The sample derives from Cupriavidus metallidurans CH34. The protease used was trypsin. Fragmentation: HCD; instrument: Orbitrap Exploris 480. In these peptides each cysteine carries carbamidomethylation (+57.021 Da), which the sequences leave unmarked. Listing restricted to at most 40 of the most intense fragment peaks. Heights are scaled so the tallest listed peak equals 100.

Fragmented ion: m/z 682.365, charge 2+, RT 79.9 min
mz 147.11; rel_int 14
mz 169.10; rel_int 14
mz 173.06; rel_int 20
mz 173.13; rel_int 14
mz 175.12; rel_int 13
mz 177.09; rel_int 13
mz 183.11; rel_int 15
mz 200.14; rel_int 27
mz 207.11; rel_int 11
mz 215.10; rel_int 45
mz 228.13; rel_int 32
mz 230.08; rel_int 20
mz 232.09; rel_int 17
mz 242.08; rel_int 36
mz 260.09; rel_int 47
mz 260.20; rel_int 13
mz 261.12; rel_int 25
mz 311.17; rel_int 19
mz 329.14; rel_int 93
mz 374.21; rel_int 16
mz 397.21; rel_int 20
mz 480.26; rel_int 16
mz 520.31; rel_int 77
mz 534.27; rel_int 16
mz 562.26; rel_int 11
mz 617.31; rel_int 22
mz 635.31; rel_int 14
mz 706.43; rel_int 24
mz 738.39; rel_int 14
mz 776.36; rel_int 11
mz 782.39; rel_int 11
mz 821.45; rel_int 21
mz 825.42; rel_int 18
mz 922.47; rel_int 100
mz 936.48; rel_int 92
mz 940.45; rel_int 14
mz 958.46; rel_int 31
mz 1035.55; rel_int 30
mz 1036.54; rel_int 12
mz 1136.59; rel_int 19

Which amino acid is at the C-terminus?
It is arginine (R).

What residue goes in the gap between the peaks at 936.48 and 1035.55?
Gap of 99.07 observed, consistent with residue mass 99.07 for valine (V).

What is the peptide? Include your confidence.
INTVN[+0.9840]DLIAYAR (prob. 99%)

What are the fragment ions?
936.48 (y8), 228.13 (b2), 1035.55 (y9), 200.14 (a2), 706.43 (y6), 617.31 (y11-NH3(2+)), 821.45 (y7), 1136.59 (y10), 311.17 (b3-H2O), 480.26 (y4), 175.12 (y1)

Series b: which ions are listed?
b2.

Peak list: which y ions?
y1, y4, y6, y7, y8, y9 and y10.

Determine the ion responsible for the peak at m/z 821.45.
m/z 821.45 is labelled y7, which refers to the last 7 residues (DLIAYAR), charge 1+.

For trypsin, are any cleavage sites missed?
It has none.